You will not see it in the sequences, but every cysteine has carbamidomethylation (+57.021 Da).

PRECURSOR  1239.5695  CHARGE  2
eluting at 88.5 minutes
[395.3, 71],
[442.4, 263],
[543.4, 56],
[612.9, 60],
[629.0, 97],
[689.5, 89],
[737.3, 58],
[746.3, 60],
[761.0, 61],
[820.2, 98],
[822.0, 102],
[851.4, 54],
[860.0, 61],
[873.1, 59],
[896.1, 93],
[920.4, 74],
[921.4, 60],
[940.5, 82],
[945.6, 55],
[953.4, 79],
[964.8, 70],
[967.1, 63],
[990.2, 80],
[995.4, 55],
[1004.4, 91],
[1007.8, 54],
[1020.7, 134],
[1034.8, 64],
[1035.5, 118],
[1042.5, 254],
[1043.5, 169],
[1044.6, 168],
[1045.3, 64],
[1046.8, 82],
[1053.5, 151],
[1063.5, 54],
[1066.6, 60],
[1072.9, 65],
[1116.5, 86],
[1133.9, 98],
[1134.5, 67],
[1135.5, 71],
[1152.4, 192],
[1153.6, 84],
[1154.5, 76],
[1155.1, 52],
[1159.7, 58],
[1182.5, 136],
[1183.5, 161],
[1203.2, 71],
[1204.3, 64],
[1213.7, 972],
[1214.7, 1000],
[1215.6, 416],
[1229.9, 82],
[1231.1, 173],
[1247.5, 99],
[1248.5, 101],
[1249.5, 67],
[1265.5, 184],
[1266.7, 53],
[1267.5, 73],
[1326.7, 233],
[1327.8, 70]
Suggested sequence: SSSSESEDEDVIPATQCLTPGIR (90%)
Theoretical neutral mass: 2477.1228 Da
Precursor error: +0.7 ppm
Intensity explained: 34%
Bond coverage: 6 of 22
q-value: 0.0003
Source protein: Treacle protein (TCOF1, Q13428)
Organism: Homo sapiens
Measured neutral mass: 2477.124 Da
Residues the ladder does not order: S1-D10, A14-L18, P20-R23
What each peak is: 442.4: y4, 543.4: y5, 920.4: b9-H2O, 1035.5: b10-H2O, 1053.5: b10, 1116.5: y10, 1134.5: b11-H2O, 1135.5: b11-NH3, 1152.4: b11, 1153.6: b11 iso1, 1213.7: y11, 1247.5: b12-H2O, 1265.5: b12, 1266.7: b12 iso1, 1326.7: y12, 1327.8: y12 iso1

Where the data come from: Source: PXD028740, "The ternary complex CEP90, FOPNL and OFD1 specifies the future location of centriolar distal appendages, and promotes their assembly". Sample species: Homo sapiens. The protease used was trypsin. Acquired on Orbitrap Fusion with CID. MS2 resolution: low (0.5 m/z tolerance).